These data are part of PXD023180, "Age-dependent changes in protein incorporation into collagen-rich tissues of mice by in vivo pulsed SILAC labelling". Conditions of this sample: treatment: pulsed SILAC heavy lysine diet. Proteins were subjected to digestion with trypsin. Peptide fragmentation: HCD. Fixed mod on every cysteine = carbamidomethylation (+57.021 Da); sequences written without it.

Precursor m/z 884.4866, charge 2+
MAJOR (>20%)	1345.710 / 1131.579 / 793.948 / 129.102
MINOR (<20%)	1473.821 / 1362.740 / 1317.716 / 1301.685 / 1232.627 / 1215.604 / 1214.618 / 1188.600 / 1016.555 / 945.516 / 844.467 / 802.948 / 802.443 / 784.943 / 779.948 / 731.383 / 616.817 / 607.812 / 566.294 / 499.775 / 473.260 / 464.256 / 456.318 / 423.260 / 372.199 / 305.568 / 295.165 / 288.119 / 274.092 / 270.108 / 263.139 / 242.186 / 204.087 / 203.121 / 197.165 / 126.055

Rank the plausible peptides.
* SQRPYVLTADTLKLY - confident, 99%

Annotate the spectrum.
internal LK = 242.186 | internal YV = 263.139 | internal TAD-H2O = 270.108 | internal TAD = 288.119 | y2 = 295.165 | b3 = 372.199 | y3 = 423.260 | internal TLKL = 456.318 | b8-H2O²⁺ = 464.256 | b8²⁺ = 473.260 | b9-H2O²⁺ = 499.775 | b10²⁺ = 566.294 | b11-H2O²⁺ = 607.812 | b11²⁺ = 616.817 | b6 = 731.383 | b14-H2O²⁺ = 784.943 | b14²⁺ = 793.948 | b7 = 844.467 | b8 = 945.516 | b9 = 1016.555 | b10 = 1131.579 | b11-H2O = 1214.618 | b11-NH3 = 1215.604 | b11 = 1232.627 | a12 = 1317.716 | b12 = 1345.710

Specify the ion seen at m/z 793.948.
You are looking at b14²⁺ at m/z 793.948, which corresponds to the first 14 residues (SQRPYVLTADTLKL), charge 2+.